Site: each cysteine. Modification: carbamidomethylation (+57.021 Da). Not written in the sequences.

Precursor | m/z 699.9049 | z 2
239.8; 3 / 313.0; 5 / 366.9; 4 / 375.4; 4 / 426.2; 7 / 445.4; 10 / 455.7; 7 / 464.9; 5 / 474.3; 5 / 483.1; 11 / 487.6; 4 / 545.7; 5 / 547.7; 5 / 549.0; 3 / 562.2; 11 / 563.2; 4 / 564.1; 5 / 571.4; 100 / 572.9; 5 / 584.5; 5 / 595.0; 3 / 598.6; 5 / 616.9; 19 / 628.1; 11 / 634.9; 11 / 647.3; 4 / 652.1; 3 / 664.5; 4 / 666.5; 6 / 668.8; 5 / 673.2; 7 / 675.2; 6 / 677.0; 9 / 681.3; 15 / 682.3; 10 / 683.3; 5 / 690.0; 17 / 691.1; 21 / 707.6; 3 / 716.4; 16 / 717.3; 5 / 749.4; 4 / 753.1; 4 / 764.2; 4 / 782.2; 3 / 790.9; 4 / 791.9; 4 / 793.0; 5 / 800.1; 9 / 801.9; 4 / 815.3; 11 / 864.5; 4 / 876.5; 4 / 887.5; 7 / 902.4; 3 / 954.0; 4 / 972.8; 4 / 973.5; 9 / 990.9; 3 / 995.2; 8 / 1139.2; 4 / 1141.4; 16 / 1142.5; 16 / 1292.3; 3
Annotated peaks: 426.2 (b5), 445.4 (y4), 483.1 (b6), 571.4 (y12(2+)), 628.1 (y13(2+)), 691.1 (precursor-H2O(2+)), 716.4 (y7), 717.3 (y7 iso1), 764.2 (b9-H2O), 782.2 (b9), 815.3 (y8), 973.5 (y10), 1141.4 (y12)
Leading candidate: GSLPAGTVVGDGKIK 99%
Modified residues: none | Protein's organism: Trichococcus patagoniensis | Residues whose order the peaks leave open: G1-S2, P4-A5, G10-D11, G12-K15

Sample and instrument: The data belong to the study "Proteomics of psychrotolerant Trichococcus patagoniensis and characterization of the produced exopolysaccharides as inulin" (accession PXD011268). The sample under study is from Trichococcus patagoniensis. Sample details: strain: DSM 18806T; material: cells; treatment: growth at 0 °C; extract: French press lysate, in-gel tryptic digest; fraction: gel slice d. Enzyme used for proteolysis: trypsin. Instrument: LTQ Orbitrap, CID. MS2 resolution: low (0.5 m/z tolerance).